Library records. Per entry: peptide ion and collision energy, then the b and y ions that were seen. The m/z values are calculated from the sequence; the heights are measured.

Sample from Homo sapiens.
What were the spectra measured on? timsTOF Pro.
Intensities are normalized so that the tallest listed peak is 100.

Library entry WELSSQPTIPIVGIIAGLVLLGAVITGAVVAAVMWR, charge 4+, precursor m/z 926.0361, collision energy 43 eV
316.129[35%] b2+
361.198[24%] y2+
429.213[37%] b3+
492.239[33%] y3+
580.816[75%] y11++
591.307[20%] y4+
662.344[33%] y5+
731.336[47%] b6+
733.381[100%] y6+
828.389[42%] b7+
832.450[88%] y7+
929.436[31%] b8+
931.518[10%] y8+
1002.555[20%] y9+
1042.520[40%] b9+
1059.577[44%] y10+
1160.625[23%] y11+
1273.708[9%] y12+
1372.777[19%] y13+
1408.747[26%] b13+
1443.814[22%] y14+

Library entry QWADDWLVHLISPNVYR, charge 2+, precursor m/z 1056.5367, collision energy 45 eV
315.145[30%] b2+
338.182[35%] y2+
501.209[68%] b4+
551.294[12%] y4+
616.236[40%] b5+
648.346[26%] y5+
735.378[55%] y6+
802.315[35%] b6+
848.462[16%] y7+
915.400[48%] b7+
961.547[18%] y8+
1014.468[100%] b8+
1098.605[13%] y9+
1151.527[26%] b9+
1197.674[26%] y10+
1496.837[76%] y12+

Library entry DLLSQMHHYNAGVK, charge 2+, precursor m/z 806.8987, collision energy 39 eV
246.181[51%] y2+
303.203[45%] y3+
342.202[70%] b3+
374.240[100%] y4+
429.234[31%] b4+
488.283[25%] y5+
557.293[65%] b5+
651.346[73%] y6+
688.333[35%] b6+
788.405[73%] y7+
825.392[59%] b7+
925.464[27%] y8+
1184.563[32%] y10+
1271.595[14%] y11+
1367.616[56%] b12+